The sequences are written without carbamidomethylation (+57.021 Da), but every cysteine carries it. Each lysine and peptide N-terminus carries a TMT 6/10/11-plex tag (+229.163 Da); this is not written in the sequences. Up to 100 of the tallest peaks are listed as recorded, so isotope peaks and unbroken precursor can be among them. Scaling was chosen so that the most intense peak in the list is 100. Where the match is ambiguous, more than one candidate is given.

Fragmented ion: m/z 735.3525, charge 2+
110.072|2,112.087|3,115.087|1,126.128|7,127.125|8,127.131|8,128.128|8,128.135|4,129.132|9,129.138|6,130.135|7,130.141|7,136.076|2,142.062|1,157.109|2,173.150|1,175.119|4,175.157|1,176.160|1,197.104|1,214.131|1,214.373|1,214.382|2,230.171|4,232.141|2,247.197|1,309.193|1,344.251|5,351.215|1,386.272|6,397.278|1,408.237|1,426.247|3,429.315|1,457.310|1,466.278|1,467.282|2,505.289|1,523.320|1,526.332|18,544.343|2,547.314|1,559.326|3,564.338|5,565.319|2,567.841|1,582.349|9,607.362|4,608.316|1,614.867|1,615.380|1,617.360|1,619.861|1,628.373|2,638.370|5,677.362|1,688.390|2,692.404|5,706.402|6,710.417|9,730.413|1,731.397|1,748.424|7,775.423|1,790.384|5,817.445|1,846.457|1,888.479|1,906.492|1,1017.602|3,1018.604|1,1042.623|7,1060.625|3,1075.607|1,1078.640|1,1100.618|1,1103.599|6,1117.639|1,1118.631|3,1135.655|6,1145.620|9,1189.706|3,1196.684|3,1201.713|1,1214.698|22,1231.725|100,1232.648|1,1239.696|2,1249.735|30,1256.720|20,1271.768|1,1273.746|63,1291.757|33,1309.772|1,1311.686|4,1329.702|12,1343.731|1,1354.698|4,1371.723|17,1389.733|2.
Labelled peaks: 175.119: y1+; 232.141: y2+; 582.349: y5+; 386.272: b1+; 457.310: b2+; 157.109: y1-H2O+; 214.131: y2-H2O+; 467.282: y4-H2O+; 565.319: y5-NH3+; 748.424: y7-H3PO4+; 526.332: b3-H3PO4+; 790.384: b5-H3PO4+; 429.315: a2+; 112.087: R-NH3 immonium; 230.171: intact tag; 126.128: tag reporter; 127.125: tag reporter; 127.131: tag reporter; 128.128: tag reporter; 128.135: tag reporter; 129.132: tag reporter; 129.138: tag reporter; 130.135: tag reporter; 130.141: tag reporter
Candidate: RAS[+79.9663]PS[+79.9663]PPRGR
Probability correct: 90%
Not ruled out: none found
Intensity explained: 23%
Bonds covered: 5 of 9
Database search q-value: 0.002
Organism: Homo sapiens

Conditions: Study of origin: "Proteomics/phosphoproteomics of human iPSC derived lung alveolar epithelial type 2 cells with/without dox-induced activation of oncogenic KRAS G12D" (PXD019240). The analysed material came from Homo sapiens. Recorded for this sample: strain: iPSC line with NKX2-1 GFP and SFTPC tdTomato reporters; material: iPSC-derived alveolar epithelial type 2 cells; genotype: doxycycline-inducible KRAS G12D in AAVS1; extract: phosphopeptide enrichment; tmt mix: doxycycline vs vehicle. Enzymatic digestion was performed using trypsin. The spectra were recorded on Q Exactive HF-X. Peaks come from MaxQuant's processed lists, in which most multiply charged fragments are given as 1+.